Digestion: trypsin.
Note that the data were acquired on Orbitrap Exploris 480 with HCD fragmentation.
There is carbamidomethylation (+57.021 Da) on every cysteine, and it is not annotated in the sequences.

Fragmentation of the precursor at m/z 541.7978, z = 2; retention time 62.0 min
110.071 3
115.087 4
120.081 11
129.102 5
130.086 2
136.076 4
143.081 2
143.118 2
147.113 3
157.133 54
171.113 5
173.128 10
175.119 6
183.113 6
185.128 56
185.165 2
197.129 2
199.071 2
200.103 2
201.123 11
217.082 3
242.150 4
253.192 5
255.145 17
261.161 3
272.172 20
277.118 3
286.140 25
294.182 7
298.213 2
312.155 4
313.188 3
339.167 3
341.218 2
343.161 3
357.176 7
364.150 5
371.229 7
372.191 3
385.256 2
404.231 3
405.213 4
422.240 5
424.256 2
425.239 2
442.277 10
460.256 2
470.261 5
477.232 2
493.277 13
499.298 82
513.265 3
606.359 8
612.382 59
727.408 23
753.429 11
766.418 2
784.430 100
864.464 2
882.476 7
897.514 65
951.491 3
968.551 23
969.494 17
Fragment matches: 147.113 (y1) | 294.182 (y2) | 422.240 (y3) | 493.277 (y4) | 606.359 (y5) | 753.429 (y6) | 882.476 (y7) | 201.123 (b2) | 477.232 (b4) | 129.102 (y1-H2O) | 130.086 (y1-NH3) | 404.231 (y3-H2O) | 405.213 (y3-NH3) | 864.464 (y7-H2O) | 951.491 (y8-H2O) | 183.113 (b2-H2O) | 312.155 (b3-H2O) | 173.128 (a2) | 120.081 (imm(F))
Top hit: ISEFLAQFK
How sure: very strong, 99%
Theoretical neutral mass: 1081.5808 Da
Error: +0.2 ppm
Explained intensity: 15%
Observed mass: 1081.581 Da
Likely interfering peptide: LALGDIGGIPR (2+, m/z 541.32): 175.119 (y1) | 185.128 (b2) | 272.172 (y2) | 298.213 (b3) | 385.256 (y3) | 442.277 (y4) | 470.261 (b5) | 499.298 (y5) | 612.382 (y6) | 727.408 (y7) | 784.430 (y8) | 897.514 (y9) | 968.551 (y10)